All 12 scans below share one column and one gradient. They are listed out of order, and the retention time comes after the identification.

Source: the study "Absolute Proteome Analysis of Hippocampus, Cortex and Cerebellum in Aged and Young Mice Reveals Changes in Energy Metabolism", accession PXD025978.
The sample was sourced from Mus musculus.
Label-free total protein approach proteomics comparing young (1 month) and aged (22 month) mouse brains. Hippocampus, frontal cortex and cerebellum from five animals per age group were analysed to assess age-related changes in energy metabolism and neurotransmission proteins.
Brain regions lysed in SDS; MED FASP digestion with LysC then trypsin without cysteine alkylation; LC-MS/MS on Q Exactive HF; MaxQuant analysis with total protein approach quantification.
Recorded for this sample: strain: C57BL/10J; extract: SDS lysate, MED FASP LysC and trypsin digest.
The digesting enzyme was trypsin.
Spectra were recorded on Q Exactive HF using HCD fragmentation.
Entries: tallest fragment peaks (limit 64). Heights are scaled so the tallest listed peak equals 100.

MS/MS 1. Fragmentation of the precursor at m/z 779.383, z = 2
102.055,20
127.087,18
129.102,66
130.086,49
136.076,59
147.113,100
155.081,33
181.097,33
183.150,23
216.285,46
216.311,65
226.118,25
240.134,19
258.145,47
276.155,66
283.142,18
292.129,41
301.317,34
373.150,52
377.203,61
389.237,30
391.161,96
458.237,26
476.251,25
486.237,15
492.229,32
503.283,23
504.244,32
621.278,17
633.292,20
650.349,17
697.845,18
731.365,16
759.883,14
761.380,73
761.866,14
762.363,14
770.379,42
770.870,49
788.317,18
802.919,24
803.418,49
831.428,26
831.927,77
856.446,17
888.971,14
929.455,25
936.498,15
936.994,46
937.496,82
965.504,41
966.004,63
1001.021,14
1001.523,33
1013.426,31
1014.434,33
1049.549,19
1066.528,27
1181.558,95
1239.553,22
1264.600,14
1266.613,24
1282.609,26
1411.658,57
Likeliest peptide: YQQFRLTEDTEK, near certain
What each peak is: y_1 at 147.113, b_9 at 1181.558, b_7 at 937.496, y_2 at 276.155, y_1-H2O at 129.102, y_3 at 377.203, Imm-Y at 136.076, b_11 at 1411.658, y_1-NH3 at 130.086, parent-NH3²⁺ at 770.870, y_2-H2O at 258.145, parent-H2O²⁺ at 770.379, b_2 at 292.129, y_4 at 492.229, b_8 at 1066.528, b_10 at 1282.609, y_10 at 1266.613, Imm-E at 102.055, b_10-NH3²⁺ at 633.292, y_11²⁺ at 697.845, y_5 at 621.278, b_10-H2O at 1264.600
Recorded at 43.6 min

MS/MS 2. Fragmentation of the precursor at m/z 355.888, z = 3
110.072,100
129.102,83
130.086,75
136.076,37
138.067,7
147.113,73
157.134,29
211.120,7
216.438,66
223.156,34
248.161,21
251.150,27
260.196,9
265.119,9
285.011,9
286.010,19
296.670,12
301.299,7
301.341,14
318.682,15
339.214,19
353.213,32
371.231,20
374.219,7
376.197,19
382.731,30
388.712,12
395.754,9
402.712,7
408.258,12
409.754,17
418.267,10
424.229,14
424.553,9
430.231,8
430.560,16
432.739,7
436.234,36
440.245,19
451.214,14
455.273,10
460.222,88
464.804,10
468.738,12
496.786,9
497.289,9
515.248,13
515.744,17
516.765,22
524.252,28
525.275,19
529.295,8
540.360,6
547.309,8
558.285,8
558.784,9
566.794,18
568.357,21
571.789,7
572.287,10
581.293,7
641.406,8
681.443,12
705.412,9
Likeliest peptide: HLGGRAIITK, near certain
What each peak is: Imm-H at 110.072, y_1-H2O at 129.102, y_1-NH3 at 130.086, y_1 at 147.113, a_2 at 223.156, b_7²⁺ at 353.213, b_2 at 251.150, y_2 at 248.161, y_7-NH3²⁺ at 371.231, b_8²⁺ at 409.754, b_6²⁺ at 296.670, y_8²⁺ at 408.258, y_9²⁺ at 464.804, b_7 at 705.412
Recorded at 21.1 min

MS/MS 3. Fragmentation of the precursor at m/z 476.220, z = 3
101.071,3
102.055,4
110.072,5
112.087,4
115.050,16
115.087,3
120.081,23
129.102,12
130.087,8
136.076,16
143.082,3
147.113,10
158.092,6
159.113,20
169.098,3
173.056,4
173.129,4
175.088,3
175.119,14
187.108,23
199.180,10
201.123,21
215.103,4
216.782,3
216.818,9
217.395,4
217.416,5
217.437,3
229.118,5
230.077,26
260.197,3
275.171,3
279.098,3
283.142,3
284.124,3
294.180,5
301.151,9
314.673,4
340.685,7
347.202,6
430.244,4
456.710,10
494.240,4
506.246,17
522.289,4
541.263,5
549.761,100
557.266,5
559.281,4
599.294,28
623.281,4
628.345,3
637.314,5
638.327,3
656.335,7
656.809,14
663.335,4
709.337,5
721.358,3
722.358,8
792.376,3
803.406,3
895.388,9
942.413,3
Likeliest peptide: GGDVSVCEWYRR, very likely
What each peak is: y_8²⁺ at 549.761, y_9²⁺ at 599.294, b_3 at 230.077, int. VS at 187.108, int. VS-CO at 159.113, y_7²⁺ at 506.246, b_2 at 115.050, Imm-Y at 136.076, y_10²⁺ at 656.809, y_1 at 175.119, y_6²⁺ at 456.710, y_6-NH3 at 895.388, y_4²⁺ at 340.685, y_1-NH3 at 158.092, Imm-E at 102.055, y_4-NH3 at 663.335, int. DV at 215.103, Imm-R-NH3 at 112.087, y_5-NH3 at 792.376, int. VS-H2O at 169.098
Likely interfering peptide: DGVREVFEM[Oxidation]ATR [z=3] - b_2 at 173.056, y_3 at 347.202, y_4 at 494.240, b_5 at 557.266, y_5 at 623.281, b_6 at 656.335, b_7 at 803.406
Recorded at 56.5 min

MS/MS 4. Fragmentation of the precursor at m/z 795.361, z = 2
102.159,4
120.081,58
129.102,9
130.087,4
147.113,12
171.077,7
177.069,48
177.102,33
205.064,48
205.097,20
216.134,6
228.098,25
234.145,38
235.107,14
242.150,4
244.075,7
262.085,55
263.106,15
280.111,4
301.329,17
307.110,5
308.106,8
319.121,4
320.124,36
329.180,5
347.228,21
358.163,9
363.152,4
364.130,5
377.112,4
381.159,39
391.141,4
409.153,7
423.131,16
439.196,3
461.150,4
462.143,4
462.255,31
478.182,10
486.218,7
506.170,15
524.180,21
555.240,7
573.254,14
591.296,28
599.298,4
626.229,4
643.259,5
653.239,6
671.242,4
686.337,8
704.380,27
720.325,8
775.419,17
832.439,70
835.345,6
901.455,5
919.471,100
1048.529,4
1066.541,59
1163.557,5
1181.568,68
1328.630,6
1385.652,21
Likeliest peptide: TCGFDFSGALEDISK, near certain
What each peak is: y_9 at 919.471, y_8 at 832.439, y_11 at 1181.568, y_10 at 1066.541, Imm-F at 120.081, b_3 at 262.085, b_2 at 205.064, a_2 at 177.069, a_4 at 381.159, y_2 at 234.145, int. GFD at 320.124, int. GF-CO at 177.102, y_4 at 462.255, y_5 at 591.296, y_6 at 704.380, b_5 at 524.180, y_3 at 347.228, y_13 at 1385.652, int. GF at 205.097, y_7 at 775.419, int. CGFD at 423.131, b_5-H2O at 506.170, int. FS at 235.107, y_1 at 147.113, int. LED at 358.163, y_1-H2O at 129.102, int. CGF at 308.106, b_3-H2O at 244.075, b_4 at 409.153, b_6-H2O at 653.239, y_12 at 1328.630, y_2-H2O at 216.134, int. SGAL at 329.180, y_9-H2O at 901.455, y_11-H2O at 1163.557, y_10-H2O at 1048.529, y_1-NH3 at 130.087, b_6 at 671.242, int. GAL at 242.150, b_4-H2O at 391.141
Recorded at 102.7 min

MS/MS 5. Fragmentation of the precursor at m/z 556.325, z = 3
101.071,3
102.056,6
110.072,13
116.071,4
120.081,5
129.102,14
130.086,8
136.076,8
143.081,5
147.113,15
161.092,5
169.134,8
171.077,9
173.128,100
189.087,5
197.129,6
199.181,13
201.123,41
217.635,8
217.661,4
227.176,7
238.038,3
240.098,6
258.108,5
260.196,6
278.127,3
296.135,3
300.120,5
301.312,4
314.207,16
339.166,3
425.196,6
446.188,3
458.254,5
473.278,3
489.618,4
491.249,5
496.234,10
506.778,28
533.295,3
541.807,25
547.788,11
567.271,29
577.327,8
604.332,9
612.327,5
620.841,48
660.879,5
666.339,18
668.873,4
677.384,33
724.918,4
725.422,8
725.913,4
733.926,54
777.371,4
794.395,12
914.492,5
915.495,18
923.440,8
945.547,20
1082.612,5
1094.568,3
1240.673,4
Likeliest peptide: SILISAHGNSSRALLK, near certain
What each peak is: a_2 at 173.128, y_14²⁺ at 733.926, y_12²⁺ at 620.841, b_2 at 201.123, y_13²⁺ at 677.384, y_10²⁺ at 541.807, y_9 at 945.547, b_3 at 314.207, y_1 at 147.113, y_1-H2O at 129.102, int. IL-CO at 199.181, Imm-H at 110.072, y_11²⁺ at 577.327, y_1-NH3 at 130.086, int. IL at 227.176, y_2 at 260.196, y_10 at 1082.612, b_12²⁺ at 612.327, y_13-NH3²⁺ at 668.873, y_12 at 1240.673, y_14-H2O²⁺ at 724.918, y_14³⁺ at 489.618, y_10-NH3²⁺ at 533.295, y_9²⁺ at 473.278, int. SAH-H2O at 278.127, int. SAH at 296.135
Recorded at 48.0 min

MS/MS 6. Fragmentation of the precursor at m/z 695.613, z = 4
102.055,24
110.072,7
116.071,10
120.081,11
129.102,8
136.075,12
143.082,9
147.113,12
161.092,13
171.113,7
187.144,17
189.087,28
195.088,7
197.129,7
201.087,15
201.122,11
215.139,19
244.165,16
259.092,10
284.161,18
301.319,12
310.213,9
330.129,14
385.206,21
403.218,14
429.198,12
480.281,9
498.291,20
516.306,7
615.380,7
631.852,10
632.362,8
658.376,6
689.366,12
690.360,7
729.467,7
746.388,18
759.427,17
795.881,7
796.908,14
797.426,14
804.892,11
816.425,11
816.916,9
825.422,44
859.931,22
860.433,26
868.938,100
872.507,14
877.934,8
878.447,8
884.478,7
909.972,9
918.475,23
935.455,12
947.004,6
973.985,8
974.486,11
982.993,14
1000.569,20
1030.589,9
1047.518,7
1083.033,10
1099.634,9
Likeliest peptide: STITIVAEEVSGTNDYVQLTFRAHK, near certain
What each peak is: y_15²⁺ at 868.938, y_14²⁺ at 825.422, b_2 at 189.087, y_15-NH3²⁺ at 860.433, Imm-E at 102.055, y_16²⁺ at 918.475, y_15-H2O²⁺ at 859.931, b_4-H2O at 385.206, y_8 at 1000.569, b_5-H2O at 498.291, int. TI at 215.139, y_12²⁺ at 746.388, b_3-H2O at 284.161, y_6 at 759.427, int. TI-CO at 187.144, int. AE at 201.087, y_13²⁺ at 796.908, y_7 at 872.507, b_4 at 403.218, y_17²⁺ at 982.993, int. AEE at 330.129, a_2 at 161.092, int. VAEE at 429.198, Imm-Y at 136.075, y_1 at 147.113, y_11²⁺ at 689.366, Imm-F at 120.081, y_17-NH3²⁺ at 974.486, y_14-H2O²⁺ at 816.425, int. EE at 259.092, y_19²⁺ at 1083.033, y_10²⁺ at 631.852, y_9 at 1099.634, y_14-NH3²⁺ at 816.916, b_24³⁺ at 878.447, y_17-H2O²⁺ at 973.985, y_1-H2O at 129.102, int. TI-H2O at 197.129, y_18²⁺ at 1047.518, int. VA at 171.113, Imm-H at 110.072, b_5 at 516.306, y_5 at 658.376
Recorded at 97.3 min

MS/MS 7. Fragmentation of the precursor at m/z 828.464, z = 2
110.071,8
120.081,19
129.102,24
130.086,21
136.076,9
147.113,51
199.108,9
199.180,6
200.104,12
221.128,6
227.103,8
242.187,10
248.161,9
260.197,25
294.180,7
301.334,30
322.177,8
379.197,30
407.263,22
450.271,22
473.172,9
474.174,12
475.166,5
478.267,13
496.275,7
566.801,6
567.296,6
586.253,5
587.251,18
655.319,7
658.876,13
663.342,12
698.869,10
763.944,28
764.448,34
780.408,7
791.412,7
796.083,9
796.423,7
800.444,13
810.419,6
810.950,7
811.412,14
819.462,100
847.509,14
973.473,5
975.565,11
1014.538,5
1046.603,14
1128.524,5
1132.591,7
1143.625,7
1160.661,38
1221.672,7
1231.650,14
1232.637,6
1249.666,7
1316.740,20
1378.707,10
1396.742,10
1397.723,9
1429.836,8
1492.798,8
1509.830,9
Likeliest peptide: EPLGVNAQGRQVFLK, near certain
What each peak is: parent-H2O²⁺ at 819.462, y_1 at 147.113, y_10 at 1160.661, y_14²⁺ M+1 at 764.448, b_4-H2O at 379.197, y_14²⁺ at 763.944, y_2 at 260.197, y_1-H2O at 129.102, y_3 at 407.263, y_1-NH3 at 130.086, y_12 at 1316.740, Imm-F at 120.081, y_9 at 1046.603, b_12-H2O at 1231.650, y_7 at 847.509, y_12²⁺ at 658.876, b_5-H2O at 478.267, b_7-H2O at 663.342, int. AQ at 200.104, y_8 at 975.565, b_13²⁺ at 698.869, b_13 at 1396.742, b_13-H2O at 1378.707, y_2-H2O at 242.187, a_2 at 199.108, b_14 at 1509.830, b_2 at 227.103, b_14-NH3 at 1492.798, y_13 at 1429.836, b_3-H2O at 322.177, y_10-NH3 at 1143.625, b_5 at 496.275, b_12 at 1249.666, a_12 at 1221.672, b_8-H2O at 791.412, b_11-H2O at 1132.591, b_11-NH3²⁺ at 567.296, b_12-NH3 at 1232.637, b_11-H2O²⁺ at 566.801
Recorded at 60.0 min

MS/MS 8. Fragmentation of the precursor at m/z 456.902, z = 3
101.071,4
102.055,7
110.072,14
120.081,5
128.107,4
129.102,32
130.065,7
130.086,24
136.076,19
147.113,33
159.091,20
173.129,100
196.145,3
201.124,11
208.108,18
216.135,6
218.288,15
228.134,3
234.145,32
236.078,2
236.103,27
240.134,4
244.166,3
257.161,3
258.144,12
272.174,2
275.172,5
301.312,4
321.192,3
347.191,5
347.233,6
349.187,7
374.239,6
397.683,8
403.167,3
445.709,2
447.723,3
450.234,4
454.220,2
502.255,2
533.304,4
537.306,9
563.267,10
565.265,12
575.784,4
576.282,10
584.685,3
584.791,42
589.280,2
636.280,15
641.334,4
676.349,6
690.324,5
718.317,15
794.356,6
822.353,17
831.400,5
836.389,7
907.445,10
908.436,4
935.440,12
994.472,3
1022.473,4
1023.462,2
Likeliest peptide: SLYRDSNWISK, near certain
What each peak is: a_2 at 173.129, y_9²⁺ at 584.791, y_1 at 147.113, y_2 at 234.145, y_1-H2O at 129.102, y_1-NH3 at 130.086, Imm-W at 159.091, Imm-Y at 136.076, b_2 at 201.124, y_9-NH3²⁺ at 576.282, b_7 at 836.389, y_2-H2O at 216.135, y_7-H2O at 831.400, y_10²⁺ at 641.334, y_4 at 533.304, b_8 at 1022.473, y_9-H2O²⁺ at 575.784, a_8 at 994.472
Recorded at 47.6 min

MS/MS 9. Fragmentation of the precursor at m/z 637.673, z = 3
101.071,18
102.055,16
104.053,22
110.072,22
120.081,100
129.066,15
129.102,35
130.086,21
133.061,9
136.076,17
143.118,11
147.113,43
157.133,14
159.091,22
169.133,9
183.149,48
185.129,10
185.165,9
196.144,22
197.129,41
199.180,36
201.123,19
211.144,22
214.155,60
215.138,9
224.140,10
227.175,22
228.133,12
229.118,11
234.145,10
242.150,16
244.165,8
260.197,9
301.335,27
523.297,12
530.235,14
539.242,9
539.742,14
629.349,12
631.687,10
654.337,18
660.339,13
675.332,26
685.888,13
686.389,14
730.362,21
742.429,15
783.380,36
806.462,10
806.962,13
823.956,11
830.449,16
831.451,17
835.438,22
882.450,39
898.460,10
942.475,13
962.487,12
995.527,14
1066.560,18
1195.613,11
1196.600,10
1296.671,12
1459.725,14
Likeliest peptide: QLPIYTEAIVEMYRGK, near certain
What each peak is: a_2 at 214.155, y_1 at 147.113, y_7 at 882.450, y_6 at 783.380, y_1-H2O at 129.102, int. PIYTEA at 675.332, y_14²⁺ at 835.438, Imm-M at 104.053, y_1-NH3 at 130.086, y_12²⁺ at 730.362, y_5 at 654.337, a_1 at 101.071, y_9 at 1066.560, Imm-Y at 136.076, Imm-E at 102.055, b_2 at 242.150, y_12 at 1459.725, y_8 at 995.527, y_4 at 523.297, y_11 at 1296.671, y_10 at 1195.613, b_8-H2O at 898.460, b_2-H2O at 224.140
Recorded at 97.9 min

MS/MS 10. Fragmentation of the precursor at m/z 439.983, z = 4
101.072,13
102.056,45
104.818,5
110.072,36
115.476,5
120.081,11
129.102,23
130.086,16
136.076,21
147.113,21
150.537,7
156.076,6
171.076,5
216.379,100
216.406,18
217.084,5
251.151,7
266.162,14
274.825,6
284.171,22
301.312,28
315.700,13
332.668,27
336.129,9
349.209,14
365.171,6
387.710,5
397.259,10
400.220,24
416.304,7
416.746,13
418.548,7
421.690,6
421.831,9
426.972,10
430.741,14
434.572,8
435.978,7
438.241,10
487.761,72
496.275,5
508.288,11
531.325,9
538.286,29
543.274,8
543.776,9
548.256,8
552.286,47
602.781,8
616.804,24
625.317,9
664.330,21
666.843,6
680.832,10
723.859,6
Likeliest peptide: AERRLAYNEEQIHK, near certain
What each peak is: b_8²⁺ at 487.761, b_9²⁺ at 552.286, Imm-E at 102.056, Imm-H at 110.072, b_10²⁺ at 616.804, y_1-H2O at 129.102, y_2 at 284.171, y_1 at 147.113, Imm-Y at 136.076, y_1-NH3 at 130.086, y_2-H2O at 266.162, b_7²⁺ at 430.741, b_6²⁺ at 349.209, Imm-Q at 101.072, y_4-NH3 at 508.288, b_11²⁺ at 680.832, y_3 at 397.259, b_9-NH3²⁺ at 543.776, b_9-H2O²⁺ at 543.274
Recorded at 22.0 min

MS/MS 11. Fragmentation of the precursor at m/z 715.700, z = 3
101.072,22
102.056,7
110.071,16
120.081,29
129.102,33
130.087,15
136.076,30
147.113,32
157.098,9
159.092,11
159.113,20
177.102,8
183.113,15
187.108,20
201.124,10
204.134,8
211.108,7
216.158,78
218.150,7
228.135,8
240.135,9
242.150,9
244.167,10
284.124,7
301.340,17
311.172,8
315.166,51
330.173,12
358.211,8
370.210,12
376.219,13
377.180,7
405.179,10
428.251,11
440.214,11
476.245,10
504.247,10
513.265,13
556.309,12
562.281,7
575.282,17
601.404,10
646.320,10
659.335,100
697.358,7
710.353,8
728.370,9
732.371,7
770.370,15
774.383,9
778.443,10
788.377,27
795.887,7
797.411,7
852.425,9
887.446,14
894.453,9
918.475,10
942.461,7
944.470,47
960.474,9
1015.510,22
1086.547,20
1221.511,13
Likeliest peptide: SVQLQPGSYVAAGVEPGESAAK, near certain
What each peak is: y_7 at 659.335, b_3 at 315.166, y_10 at 944.470, y_1-H2O at 129.102, y_1 at 147.113, Imm-Y at 136.076, y_8 at 788.377, y_11 at 1015.510, Imm-Q at 101.072, a_2 at 159.113, b_2 at 187.108, y_12 at 1086.547, int. PGSYVA at 575.282, y_1-NH3 at 130.087, y_8-H2O at 770.370, y_9 at 887.446, y_4 at 376.219, y_7²⁺ at 330.173, b_5 at 556.309, int. QLQ at 370.210, b_4 at 428.251, y_2-NH3 at 201.124, int. PGSYV at 504.247, int. PGSY at 405.179, b_9 at 960.474, int. QL at 242.150, int. GV at 157.098, int. VQ at 228.135, y_4-H2O at 358.211, b_8 at 797.411, int. EPG at 284.124, y_2 at 218.150, y_6 at 562.281, b_9-H2O at 942.461, Imm-E at 102.056
Recorded at 71.8 min

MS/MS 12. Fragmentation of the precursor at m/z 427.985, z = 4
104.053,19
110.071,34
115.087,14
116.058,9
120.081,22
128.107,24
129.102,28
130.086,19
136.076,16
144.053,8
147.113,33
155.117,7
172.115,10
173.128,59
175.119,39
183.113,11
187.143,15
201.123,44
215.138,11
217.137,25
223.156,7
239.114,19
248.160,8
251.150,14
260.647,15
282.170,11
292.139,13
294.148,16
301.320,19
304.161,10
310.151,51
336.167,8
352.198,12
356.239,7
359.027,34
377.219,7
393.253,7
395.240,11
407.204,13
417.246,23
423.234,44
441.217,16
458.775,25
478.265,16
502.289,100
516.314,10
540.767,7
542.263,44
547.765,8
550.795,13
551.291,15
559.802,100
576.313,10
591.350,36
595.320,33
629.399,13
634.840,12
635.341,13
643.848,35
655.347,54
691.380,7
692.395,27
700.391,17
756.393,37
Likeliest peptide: ATHLPADSMRIVLER, near certain
What each peak is: y_9²⁺ at 559.802, y_8²⁺ at 502.289, b_3 at 310.151, b_4 at 423.234, y_1 at 175.119, y_11²⁺ at 643.848, Imm-H at 110.071, y_10²⁺ at 595.320, y_7²⁺ at 458.775, y_3 at 417.246, Imm-M at 104.053, int. TH at 239.114, y_12²⁺ at 700.391, b_5²⁺ at 260.647, y_9-NH3²⁺ at 551.291, int. HL at 251.150, b_3-H2O at 292.139, y_9-H2O²⁺ at 550.795, y_5 at 629.399, y_11-NH3²⁺ at 635.341, int. THL at 352.198, y_11-H2O²⁺ at 634.840, a_4 at 395.240, y_2 at 304.161, y_4 at 516.314, y_12-H2O²⁺ at 691.380, y_6²⁺ at 393.253, b_10²⁺ at 540.767, int. HL-CO at 223.156
Recorded at 65.0 min